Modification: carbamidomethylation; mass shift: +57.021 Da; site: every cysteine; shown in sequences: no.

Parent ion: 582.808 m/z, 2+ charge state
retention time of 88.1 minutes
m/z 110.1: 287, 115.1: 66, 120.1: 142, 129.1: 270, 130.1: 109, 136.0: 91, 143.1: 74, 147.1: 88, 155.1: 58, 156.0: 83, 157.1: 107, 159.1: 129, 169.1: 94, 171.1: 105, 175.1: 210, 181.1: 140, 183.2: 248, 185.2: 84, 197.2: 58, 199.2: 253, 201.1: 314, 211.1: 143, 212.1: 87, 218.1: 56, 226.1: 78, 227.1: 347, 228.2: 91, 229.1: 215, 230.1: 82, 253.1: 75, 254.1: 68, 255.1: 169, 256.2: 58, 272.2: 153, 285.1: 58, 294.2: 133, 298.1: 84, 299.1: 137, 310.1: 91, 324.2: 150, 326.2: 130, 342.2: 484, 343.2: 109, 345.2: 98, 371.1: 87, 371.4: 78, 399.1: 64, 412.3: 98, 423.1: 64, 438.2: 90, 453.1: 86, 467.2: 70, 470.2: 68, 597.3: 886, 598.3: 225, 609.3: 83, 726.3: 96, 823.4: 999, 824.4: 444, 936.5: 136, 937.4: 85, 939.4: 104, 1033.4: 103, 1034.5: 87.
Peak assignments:
m/z 175.1: y1 +R
m/z 272.2: y2 +P
m/z 371.4: y3 +V
m/z 597.3: y5 +PE
m/z 299.1: y5(2+)
m/z 726.3: y6 +E
m/z 823.4: y7 +P
m/z 412.3: y7(2+)
m/z 936.5: y8 +L
m/z 1033.4: y9 +P
m/z 229.1: b2 +MP
m/z 342.2: b3 +L
m/z 157.1: y1-H2O
m/z 255.1: y2-NH3
m/z 211.1: b2-H2O
m/z 324.2: b3-H2O
m/z 201.1: a2
m/z 598.3: y5 iso1
m/z 824.4: y7 iso1
m/z 937.4: y8 iso1
Candidates, best first:
* MPLPEPEVPR, probability 99%
Modifications: none
Chemical formula: C52H85N13O15S
Calculated monoisotopic mass: 1163.6009 Da
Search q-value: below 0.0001
From protein: DNA polymerase III subunit tau (dnaX, P06710)
Species: Escherichia coli
Observed mass: 1163.601 Da

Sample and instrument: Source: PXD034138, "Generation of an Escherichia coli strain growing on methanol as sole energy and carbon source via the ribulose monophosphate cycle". The sample originates from Escherichia coli. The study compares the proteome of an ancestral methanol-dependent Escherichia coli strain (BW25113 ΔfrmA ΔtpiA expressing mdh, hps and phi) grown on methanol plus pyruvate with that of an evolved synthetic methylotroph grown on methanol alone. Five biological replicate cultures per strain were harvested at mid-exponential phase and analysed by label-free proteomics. Experimental condition: material: cells. enzyme=trypsin. Mass spectrometer: Orbitrap Fusion Lumos. The fragment scans are low resolution (about ±0.5 m/z).